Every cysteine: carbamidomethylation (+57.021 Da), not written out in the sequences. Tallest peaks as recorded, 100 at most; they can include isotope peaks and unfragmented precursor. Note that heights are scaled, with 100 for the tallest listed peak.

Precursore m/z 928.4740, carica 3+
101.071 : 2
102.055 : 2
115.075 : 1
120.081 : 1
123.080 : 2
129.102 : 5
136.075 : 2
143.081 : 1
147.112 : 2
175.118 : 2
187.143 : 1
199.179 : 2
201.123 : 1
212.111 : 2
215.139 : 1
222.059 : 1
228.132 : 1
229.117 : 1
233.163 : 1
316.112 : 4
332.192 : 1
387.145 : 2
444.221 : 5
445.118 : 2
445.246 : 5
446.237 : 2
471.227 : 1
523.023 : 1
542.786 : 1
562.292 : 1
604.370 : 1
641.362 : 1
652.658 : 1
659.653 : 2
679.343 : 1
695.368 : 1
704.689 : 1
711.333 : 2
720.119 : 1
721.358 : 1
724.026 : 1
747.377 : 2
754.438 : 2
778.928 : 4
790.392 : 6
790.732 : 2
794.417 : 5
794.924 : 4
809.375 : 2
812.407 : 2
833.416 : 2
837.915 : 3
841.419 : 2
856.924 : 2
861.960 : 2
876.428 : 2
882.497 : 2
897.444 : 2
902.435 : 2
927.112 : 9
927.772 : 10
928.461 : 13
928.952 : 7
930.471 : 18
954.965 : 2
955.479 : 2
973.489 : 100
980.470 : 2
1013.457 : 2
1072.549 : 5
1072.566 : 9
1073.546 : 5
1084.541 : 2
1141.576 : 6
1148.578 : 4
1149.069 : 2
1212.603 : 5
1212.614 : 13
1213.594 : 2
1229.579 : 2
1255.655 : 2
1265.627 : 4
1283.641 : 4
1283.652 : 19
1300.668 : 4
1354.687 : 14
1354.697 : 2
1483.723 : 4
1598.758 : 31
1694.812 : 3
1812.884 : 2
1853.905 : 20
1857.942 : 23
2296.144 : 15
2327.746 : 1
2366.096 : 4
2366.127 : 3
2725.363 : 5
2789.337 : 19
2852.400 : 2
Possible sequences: {"KGLQVDLQSDGAAAEDIVPSEQSLGQK": "very high, 99%"}
Modified residues: none
Formula: C117H195N33O45
Matched intensity: 46%
Source protein: DNA replication licensing factor MCM4 (Mcm4, P49717)
Position in protein: 122-148
Precursor neutral mass: 2782.400 Da
Ion assignments: 101.071 is Imm-Q, 102.055 is Imm-E, 129.102 is y1-H2O, 143.081 is internal AA, 147.112 is y1, 201.123 is internal SL, 228.132 is internal QV, 229.117 is internal DL, 316.112 is internal AED, 332.192 is y3, 542.786 is b10++, 562.292 is b11-H2O++, 641.362 is b6, 754.438 is b7, 841.419 is y17-H2O++, 876.428 is y8, 882.497 is b8, 897.444 is b18-NH3++, 955.479 is y9-H2O, 973.489 is y9, 1072.566 is y10, 1084.541 is b10, 1141.576 is b11, 1212.614 is b12, 1255.655 is a13, 1265.627 is b13-H2O, 1283.641 is y12-NH3, 1283.652 is b13, 1300.668 is y12, 1354.697 is b14, 1483.723 is b15, 1598.758 is b16, 1694.812 is b17-NH3

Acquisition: The study's record names Homo sapiens and Mus musculus. The study asks how polyglutamine-expanded huntingtin disrupts translation, leading to ribosome pausing, collisions and eIF5A depletion in Huntington's disease models. Proteomics was done on isolated polysomes, including RNase-digested polysomes, and on detergent-resistant aggregate fractions from HD mouse brain and cultured cells. Sample conditions: method: HCD, Orbitrap MS/MS peak list (MaxQuant). The protein sample was treated with trypsin for digestion. Processing: isotope clusters collapsed and converted to charge 1; other peaks left as measured.